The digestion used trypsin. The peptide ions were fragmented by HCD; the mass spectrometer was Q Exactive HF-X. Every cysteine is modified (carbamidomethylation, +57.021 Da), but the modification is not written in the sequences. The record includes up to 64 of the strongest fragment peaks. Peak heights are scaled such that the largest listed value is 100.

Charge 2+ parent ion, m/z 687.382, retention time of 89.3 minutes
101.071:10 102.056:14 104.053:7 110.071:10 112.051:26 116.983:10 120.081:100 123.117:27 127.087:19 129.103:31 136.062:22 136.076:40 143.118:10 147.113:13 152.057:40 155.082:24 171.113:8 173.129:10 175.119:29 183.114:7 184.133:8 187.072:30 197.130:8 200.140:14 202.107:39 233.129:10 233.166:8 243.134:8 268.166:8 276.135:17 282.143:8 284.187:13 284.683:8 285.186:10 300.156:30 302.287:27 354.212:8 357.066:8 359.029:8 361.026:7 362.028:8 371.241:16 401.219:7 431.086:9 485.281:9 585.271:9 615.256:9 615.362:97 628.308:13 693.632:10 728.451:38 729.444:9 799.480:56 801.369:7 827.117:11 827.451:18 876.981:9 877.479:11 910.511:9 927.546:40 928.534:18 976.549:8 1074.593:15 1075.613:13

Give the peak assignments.
120.08	imm(F)
615.36	y5
799.48	y7
927.55	y8
728.45	y6
187.07	b2
300.16	b3
175.12	y1
276.14	internal-FQ
371.24	y3
102.06	a1
628.31	b6-H2O
143.12	internal-GL-CO
101.07	imm(Q)
910.51	y8-NH3
354.21	y3-NH3
197.13	internal-PV
282.14	b3-H2O
171.11	internal-GL

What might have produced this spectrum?
EGLFQALPFPVR
Posterior probability: 99%

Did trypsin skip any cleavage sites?
There are none.

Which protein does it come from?
Glycerol-3-phosphate dehydrogenase [NAD(+)] (GPD, D7FSV6), residues 273 to 284.

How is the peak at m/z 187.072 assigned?
m/z 187.072 represents b2, namely the first 2 residues (EG), charge 1+.

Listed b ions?
b2 and b3.